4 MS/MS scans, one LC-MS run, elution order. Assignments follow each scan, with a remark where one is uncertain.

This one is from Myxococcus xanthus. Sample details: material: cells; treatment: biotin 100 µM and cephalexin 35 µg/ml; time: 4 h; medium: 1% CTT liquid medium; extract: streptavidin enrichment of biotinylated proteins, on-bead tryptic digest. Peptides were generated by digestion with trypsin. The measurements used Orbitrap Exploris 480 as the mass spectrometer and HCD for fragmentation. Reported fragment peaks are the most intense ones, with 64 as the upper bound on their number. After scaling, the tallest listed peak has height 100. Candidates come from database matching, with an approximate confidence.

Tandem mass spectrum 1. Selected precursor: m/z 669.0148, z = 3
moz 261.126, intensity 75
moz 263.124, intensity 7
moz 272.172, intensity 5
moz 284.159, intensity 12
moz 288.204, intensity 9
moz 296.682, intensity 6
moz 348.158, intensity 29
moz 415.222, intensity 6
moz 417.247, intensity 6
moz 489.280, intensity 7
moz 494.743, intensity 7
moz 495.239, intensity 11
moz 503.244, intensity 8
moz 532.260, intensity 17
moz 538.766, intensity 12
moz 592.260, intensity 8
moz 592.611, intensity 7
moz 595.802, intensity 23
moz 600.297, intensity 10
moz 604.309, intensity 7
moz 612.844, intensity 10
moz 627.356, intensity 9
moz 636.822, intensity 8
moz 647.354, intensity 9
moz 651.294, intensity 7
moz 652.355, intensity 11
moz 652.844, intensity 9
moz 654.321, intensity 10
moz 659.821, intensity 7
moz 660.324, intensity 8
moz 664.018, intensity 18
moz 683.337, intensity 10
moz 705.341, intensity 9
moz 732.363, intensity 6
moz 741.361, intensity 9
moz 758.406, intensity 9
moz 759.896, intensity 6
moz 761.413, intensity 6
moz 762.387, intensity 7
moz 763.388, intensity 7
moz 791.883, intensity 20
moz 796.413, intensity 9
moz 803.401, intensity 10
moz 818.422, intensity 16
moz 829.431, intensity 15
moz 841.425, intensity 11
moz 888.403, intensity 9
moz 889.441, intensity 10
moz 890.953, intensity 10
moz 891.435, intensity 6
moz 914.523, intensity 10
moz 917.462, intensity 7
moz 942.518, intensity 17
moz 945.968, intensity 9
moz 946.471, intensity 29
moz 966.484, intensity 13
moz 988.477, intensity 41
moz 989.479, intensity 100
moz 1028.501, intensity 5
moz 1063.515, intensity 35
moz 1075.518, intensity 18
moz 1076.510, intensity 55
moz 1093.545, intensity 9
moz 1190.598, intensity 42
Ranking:
* RTGLAQMALPYAQDAGVSR, probability 0.90
Residues the ladder does not order: R1-Q6, P10-Y11, A15-R19
Fragment assignments:
moz 261.126, intensity 75, annotation ?
moz 263.124, intensity 7, annotation ?
moz 272.172, intensity 5, annotation ?
moz 284.159, intensity 12, annotation ?
moz 288.204, intensity 9, annotation ?
moz 296.682, intensity 6, annotation ?
moz 348.158, intensity 29, annotation ?
moz 415.222, intensity 6, annotation b8++
moz 417.247, intensity 6, annotation ?
moz 489.280, intensity 7, annotation y5+
moz 494.743, intensity 7, annotation ?
moz 495.239, intensity 11, annotation ?
moz 503.244, intensity 8, annotation ?
moz 532.260, intensity 17, annotation y10++
moz 538.766, intensity 12, annotation ?
moz 592.260, intensity 8, annotation ?
moz 592.611, intensity 7, annotation ?
moz 595.802, intensity 23, annotation ?
moz 600.297, intensity 10, annotation ?
moz 604.309, intensity 7, annotation y6+
moz 612.844, intensity 10, annotation ?
moz 627.356, intensity 9, annotation b6+
moz 636.822, intensity 8, annotation ?
moz 647.354, intensity 9, annotation ?
moz 651.294, intensity 7, annotation ?
moz 652.355, intensity 11, annotation ?
moz 652.844, intensity 9, annotation ?
moz 654.321, intensity 10, annotation ?
moz 659.821, intensity 7, annotation ?
moz 660.324, intensity 8, annotation ?
moz 664.018, intensity 18, annotation ?
moz 683.337, intensity 10, annotation ?
moz 705.341, intensity 9, annotation ?
moz 732.363, intensity 6, annotation y7+
moz 741.361, intensity 9, annotation b7-NH3+
moz 758.406, intensity 9, annotation b7+
moz 759.896, intensity 6, annotation ?
moz 761.413, intensity 6, annotation ?
moz 762.387, intensity 7, annotation ?
moz 763.388, intensity 7, annotation ?
moz 791.883, intensity 20, annotation ?
moz 796.413, intensity 9, annotation ?
moz 803.401, intensity 10, annotation y8+
moz 818.422, intensity 16, annotation ?
moz 829.431, intensity 15, annotation b8+
moz 841.425, intensity 11, annotation ?
moz 888.403, intensity 9, annotation ?
moz 889.441, intensity 10, annotation ?
moz 890.953, intensity 10, annotation ?
moz 891.435, intensity 6, annotation ?
moz 914.523, intensity 10, annotation a9+
moz 917.462, intensity 7, annotation ?
moz 942.518, intensity 17, annotation b9+
moz 945.968, intensity 9, annotation ?
moz 946.471, intensity 29, annotation ?
moz 966.484, intensity 13, annotation ?
moz 988.477, intensity 41, annotation ?
moz 989.479, intensity 100, annotation ?
moz 1028.501, intensity 5, annotation ?
moz 1063.515, intensity 35, annotation y10+
moz 1075.518, intensity 18, annotation ?
moz 1076.510, intensity 55, annotation ?
moz 1093.545, intensity 9, annotation ?
moz 1190.598, intensity 42, annotation ?
Likely also present: M[+15.9949]LSPEDMVELR (2+), giving b2+ 261.126, y2+ 288.204, b3+ 348.158, y3+ 417.247, y5+ 647.354, y6+ 762.387, y8+ 988.477

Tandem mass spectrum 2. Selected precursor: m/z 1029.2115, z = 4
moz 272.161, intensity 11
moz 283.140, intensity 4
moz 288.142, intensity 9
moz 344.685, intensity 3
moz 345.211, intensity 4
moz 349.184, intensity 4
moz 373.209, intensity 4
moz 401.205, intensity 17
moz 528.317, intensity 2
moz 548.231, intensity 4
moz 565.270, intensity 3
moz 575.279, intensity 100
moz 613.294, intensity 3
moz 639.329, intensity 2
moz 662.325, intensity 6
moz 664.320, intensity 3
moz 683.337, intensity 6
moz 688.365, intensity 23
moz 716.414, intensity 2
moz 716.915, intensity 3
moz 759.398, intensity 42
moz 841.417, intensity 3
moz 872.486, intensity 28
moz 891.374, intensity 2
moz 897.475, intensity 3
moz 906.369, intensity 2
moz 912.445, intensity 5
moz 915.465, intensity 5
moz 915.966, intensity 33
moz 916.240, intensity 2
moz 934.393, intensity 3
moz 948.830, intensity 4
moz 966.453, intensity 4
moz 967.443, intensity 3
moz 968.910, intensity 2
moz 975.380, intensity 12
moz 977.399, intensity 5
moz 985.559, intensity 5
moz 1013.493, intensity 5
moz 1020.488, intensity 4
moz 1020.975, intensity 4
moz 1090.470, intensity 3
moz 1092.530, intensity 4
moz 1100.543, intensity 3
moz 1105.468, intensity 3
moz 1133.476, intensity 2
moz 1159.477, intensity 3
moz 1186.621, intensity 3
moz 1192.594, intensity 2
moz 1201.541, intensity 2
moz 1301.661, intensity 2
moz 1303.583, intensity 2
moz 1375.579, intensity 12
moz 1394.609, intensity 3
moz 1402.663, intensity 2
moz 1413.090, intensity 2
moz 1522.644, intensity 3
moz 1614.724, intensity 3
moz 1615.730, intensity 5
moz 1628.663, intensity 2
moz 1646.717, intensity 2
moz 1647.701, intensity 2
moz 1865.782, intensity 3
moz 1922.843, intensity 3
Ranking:
* SLAEPGQGTATSC[+57.0215]DPSSFESQQATC[+57.0215]NTDSNLLAIPESSR, probability 0.90
Protein: TonB-dependent transporter Oar (oar, P38370) | Residues: 702-740 | Residues the ladder does not order: S1-A3, P5-Q7, G8-T9, S12-D14, P15-S17, F18-T27, D28-N30, P35-E36, S37-R39
Fragment assignments:
moz 272.161, intensity 11, annotation b3+
moz 283.140, intensity 4, annotation internal-PGQ
moz 288.142, intensity 9, annotation y5++
moz 344.685, intensity 3, annotation y6++
moz 345.211, intensity 4, annotation ?
moz 349.184, intensity 4, annotation y3+
moz 373.209, intensity 4, annotation a4+
moz 401.205, intensity 17, annotation b4+
moz 528.317, intensity 2, annotation ?
moz 548.231, intensity 4, annotation ?
moz 565.270, intensity 3, annotation ?
moz 575.279, intensity 100, annotation y5+
moz 613.294, intensity 3, annotation ?
moz 639.329, intensity 2, annotation ?
moz 662.325, intensity 6, annotation ?
moz 664.320, intensity 3, annotation ?
moz 683.337, intensity 6, annotation b7+
moz 688.365, intensity 23, annotation y6+
moz 716.414, intensity 2, annotation ?
moz 716.915, intensity 3, annotation ?
moz 759.398, intensity 42, annotation y7+
moz 841.417, intensity 3, annotation b9+
moz 872.486, intensity 28, annotation y8+
moz 891.374, intensity 2, annotation ?
moz 897.475, intensity 3, annotation ?
moz 906.369, intensity 2, annotation ?
moz 912.445, intensity 5, annotation b10+
moz 915.465, intensity 5, annotation ?
moz 915.966, intensity 33, annotation ?
moz 916.240, intensity 2, annotation ?
moz 934.393, intensity 3, annotation ?
moz 948.830, intensity 4, annotation ?
moz 966.453, intensity 4, annotation ?
moz 967.443, intensity 3, annotation ?
moz 968.910, intensity 2, annotation ?
moz 975.380, intensity 12, annotation ?
moz 977.399, intensity 5, annotation ?
moz 985.559, intensity 5, annotation y9+
moz 1013.493, intensity 5, annotation b11+
moz 1020.488, intensity 4, annotation ?
moz 1020.975, intensity 4, annotation ?
moz 1090.470, intensity 3, annotation ?
moz 1092.530, intensity 4, annotation ?
moz 1100.543, intensity 3, annotation ?
moz 1105.468, intensity 3, annotation ?
moz 1133.476, intensity 2, annotation ?
moz 1159.477, intensity 3, annotation ?
moz 1186.621, intensity 3, annotation ?
moz 1192.594, intensity 2, annotation ?
moz 1201.541, intensity 2, annotation ?
moz 1301.661, intensity 2, annotation y12+
moz 1303.583, intensity 2, annotation ?
moz 1375.579, intensity 12, annotation b14+
moz 1394.609, intensity 3, annotation ?
moz 1402.663, intensity 2, annotation ?
moz 1413.090, intensity 2, annotation ?
moz 1522.644, intensity 3, annotation ?
moz 1614.724, intensity 3, annotation ?
moz 1615.730, intensity 5, annotation ?
moz 1628.663, intensity 2, annotation ?
moz 1646.717, intensity 2, annotation b17+
moz 1647.701, intensity 2, annotation ?
moz 1865.782, intensity 3, annotation ?
moz 1922.843, intensity 3, annotation ?

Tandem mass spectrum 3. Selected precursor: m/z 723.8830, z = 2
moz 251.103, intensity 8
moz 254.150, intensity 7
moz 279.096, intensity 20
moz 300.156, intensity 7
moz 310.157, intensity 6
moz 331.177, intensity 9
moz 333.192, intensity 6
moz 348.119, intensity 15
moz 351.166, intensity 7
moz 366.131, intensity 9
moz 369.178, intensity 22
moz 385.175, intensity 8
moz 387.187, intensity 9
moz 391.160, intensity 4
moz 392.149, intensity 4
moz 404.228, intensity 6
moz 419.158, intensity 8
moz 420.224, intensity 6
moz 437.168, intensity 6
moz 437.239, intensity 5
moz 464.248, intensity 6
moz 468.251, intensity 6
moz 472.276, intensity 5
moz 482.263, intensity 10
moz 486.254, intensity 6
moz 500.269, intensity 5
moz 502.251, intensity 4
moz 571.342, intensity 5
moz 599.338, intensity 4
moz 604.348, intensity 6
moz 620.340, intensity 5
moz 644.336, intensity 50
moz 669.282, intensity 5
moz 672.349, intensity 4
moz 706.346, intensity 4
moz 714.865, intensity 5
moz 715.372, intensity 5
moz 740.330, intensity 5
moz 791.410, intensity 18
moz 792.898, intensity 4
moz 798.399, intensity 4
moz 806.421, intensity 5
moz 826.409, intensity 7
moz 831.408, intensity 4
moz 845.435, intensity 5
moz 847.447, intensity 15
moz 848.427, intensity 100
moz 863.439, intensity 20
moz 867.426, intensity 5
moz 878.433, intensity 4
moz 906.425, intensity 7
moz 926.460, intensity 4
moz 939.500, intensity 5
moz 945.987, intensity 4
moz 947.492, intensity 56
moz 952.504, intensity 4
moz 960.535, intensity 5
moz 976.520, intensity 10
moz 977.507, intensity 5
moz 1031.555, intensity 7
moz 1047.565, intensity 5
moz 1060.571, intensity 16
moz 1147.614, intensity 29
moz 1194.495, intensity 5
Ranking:
* EGISLVGFPVSADR, probability 0.90
Residues the ladder does not order: E1-I3, P9-R14
Fragment assignments:
moz 251.103, intensity 8, annotation ?
moz 254.150, intensity 7, annotation ?
moz 279.096, intensity 20, annotation ?
moz 300.156, intensity 7, annotation b3+
moz 310.157, intensity 6, annotation ?
moz 331.177, intensity 9, annotation ?
moz 333.192, intensity 6, annotation ?
moz 348.119, intensity 15, annotation ?
moz 351.166, intensity 7, annotation ?
moz 366.131, intensity 9, annotation ?
moz 369.178, intensity 22, annotation b4-H2O+
moz 385.175, intensity 8, annotation ?
moz 387.187, intensity 9, annotation b4+
moz 391.160, intensity 4, annotation ?
moz 392.149, intensity 4, annotation ?
moz 404.228, intensity 6, annotation ?
moz 419.158, intensity 8, annotation ?
moz 420.224, intensity 6, annotation ?
moz 437.168, intensity 6, annotation ?
moz 437.239, intensity 5, annotation ?
moz 464.248, intensity 6, annotation ?
moz 468.251, intensity 6, annotation ?
moz 472.276, intensity 5, annotation a5+
moz 482.263, intensity 10, annotation b5-H2O+
moz 486.254, intensity 6, annotation ?
moz 500.269, intensity 5, annotation b5+
moz 502.251, intensity 4, annotation ?
moz 571.342, intensity 5, annotation a6+
moz 599.338, intensity 4, annotation b6+
moz 604.348, intensity 6, annotation ?
moz 620.340, intensity 5, annotation ?
moz 644.336, intensity 50, annotation y6+
moz 669.282, intensity 5, annotation ?
moz 672.349, intensity 4, annotation ?
moz 706.346, intensity 4, annotation ?
moz 714.865, intensity 5, annotation precursor-H2O++
moz 715.372, intensity 5, annotation precursor-NH3++
moz 740.330, intensity 5, annotation ?
moz 791.410, intensity 18, annotation y7+
moz 792.898, intensity 4, annotation ?
moz 798.399, intensity 4, annotation ?
moz 806.421, intensity 5, annotation ?
moz 826.409, intensity 7, annotation ?
moz 831.408, intensity 4, annotation y8-NH3+
moz 845.435, intensity 5, annotation ?
moz 847.447, intensity 15, annotation ?
moz 848.427, intensity 100, annotation y8+
moz 863.439, intensity 20, annotation ?
moz 867.426, intensity 5, annotation ?
moz 878.433, intensity 4, annotation ?
moz 906.425, intensity 7, annotation ?
moz 926.460, intensity 4, annotation ?
moz 939.500, intensity 5, annotation ?
moz 945.987, intensity 4, annotation ?
moz 947.492, intensity 56, annotation y9+
moz 952.504, intensity 4, annotation ?
moz 960.535, intensity 5, annotation ?
moz 976.520, intensity 10, annotation ?
moz 977.507, intensity 5, annotation ?
moz 1031.555, intensity 7, annotation ?
moz 1047.565, intensity 5, annotation ?
moz 1060.571, intensity 16, annotation y10+
moz 1147.614, intensity 29, annotation y11+
moz 1194.495, intensity 5, annotation ?

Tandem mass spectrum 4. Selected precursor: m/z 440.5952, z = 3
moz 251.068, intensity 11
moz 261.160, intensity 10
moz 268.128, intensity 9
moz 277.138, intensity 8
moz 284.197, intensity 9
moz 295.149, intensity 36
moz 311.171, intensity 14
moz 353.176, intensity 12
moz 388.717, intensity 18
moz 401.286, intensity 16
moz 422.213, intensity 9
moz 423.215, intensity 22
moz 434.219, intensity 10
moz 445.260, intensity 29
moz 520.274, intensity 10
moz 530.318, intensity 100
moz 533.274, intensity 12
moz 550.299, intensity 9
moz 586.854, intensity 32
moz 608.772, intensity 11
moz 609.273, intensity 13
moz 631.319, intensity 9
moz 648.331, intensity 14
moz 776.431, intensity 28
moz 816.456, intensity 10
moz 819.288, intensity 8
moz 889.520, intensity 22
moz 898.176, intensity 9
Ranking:
* FLGLLKQEFPK, probability 0.50
* FLGILKQEFPK, probability 0.50
Fragment assignments, assuming the first:
moz 251.068, intensity 11, annotation ?
moz 261.160, intensity 10, annotation b2+
moz 268.128, intensity 9, annotation ?
moz 277.138, intensity 8, annotation ?
moz 284.197, intensity 9, annotation internal-LGL
moz 295.149, intensity 36, annotation ?
moz 311.171, intensity 14, annotation ?
moz 353.176, intensity 12, annotation ?
moz 388.717, intensity 18, annotation y6++
moz 401.286, intensity 16, annotation ?
moz 422.213, intensity 9, annotation ?
moz 423.215, intensity 22, annotation ?
moz 434.219, intensity 10, annotation ?
moz 445.260, intensity 29, annotation y7++
moz 520.274, intensity 10, annotation y4+
moz 530.318, intensity 100, annotation y9++
moz 533.274, intensity 12, annotation internal-KQEF
moz 550.299, intensity 9, annotation ?
moz 586.854, intensity 32, annotation y10++
moz 608.772, intensity 11, annotation ?
moz 609.273, intensity 13, annotation ?
moz 631.319, intensity 9, annotation y5-NH3+
moz 648.331, intensity 14, annotation y5+
moz 776.431, intensity 28, annotation y6+
moz 816.456, intensity 10, annotation ?
moz 819.288, intensity 8, annotation ?
moz 889.520, intensity 22, annotation y7+
moz 898.176, intensity 9, annotation ?